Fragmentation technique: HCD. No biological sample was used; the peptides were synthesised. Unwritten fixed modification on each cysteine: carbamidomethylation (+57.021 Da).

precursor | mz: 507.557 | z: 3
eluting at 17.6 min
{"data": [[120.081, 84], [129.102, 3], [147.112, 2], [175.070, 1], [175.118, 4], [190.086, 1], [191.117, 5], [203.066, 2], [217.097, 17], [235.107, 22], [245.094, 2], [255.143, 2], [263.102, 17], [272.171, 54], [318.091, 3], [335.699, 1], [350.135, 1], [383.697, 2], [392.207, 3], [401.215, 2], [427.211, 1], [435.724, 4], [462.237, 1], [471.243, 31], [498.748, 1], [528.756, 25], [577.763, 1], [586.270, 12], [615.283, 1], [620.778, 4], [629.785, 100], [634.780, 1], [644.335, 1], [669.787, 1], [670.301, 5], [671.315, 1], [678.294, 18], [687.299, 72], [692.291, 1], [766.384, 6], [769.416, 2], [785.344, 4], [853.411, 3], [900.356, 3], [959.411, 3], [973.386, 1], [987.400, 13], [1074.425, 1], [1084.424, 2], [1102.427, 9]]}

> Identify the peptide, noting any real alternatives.
FDSDDASPREEPR, 99%

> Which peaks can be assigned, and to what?
175.118 -> y1 | 272.171 -> y2 | 401.215 -> y3 | 392.207 -> y6^2 | 435.724 -> y7^2 | 471.243 -> y8^2 | 528.756 -> y9^2 | 586.270 -> y10^2 | 629.785 -> y11^2 | 687.299 -> y12^2 | 263.102 -> b2 | 350.135 -> b3 | 255.143 -> y2-NH3 | 766.384 -> y6-NH3 | 383.697 -> y6-NH3^2 | 853.411 -> y7-NH3 | 427.211 -> y7-NH3^2 | 462.237 -> y8-H2O^2 | 620.778 -> y11-H2O^2 | 678.294 -> y12-H2O^2 | 245.094 -> b2-H2O | 235.107 -> a2 | 175.070 -> int. DS-CO | 203.066 -> int. DS | 318.091 -> int. DSD | 120.081 -> imm F

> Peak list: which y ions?
y1, y2, y3, y6, y7, y8, y9, y10, y11 and y12.

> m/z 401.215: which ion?
Assignment for m/z 401.215: y3, i.e. the last 3 residues (EPR), charge 1+.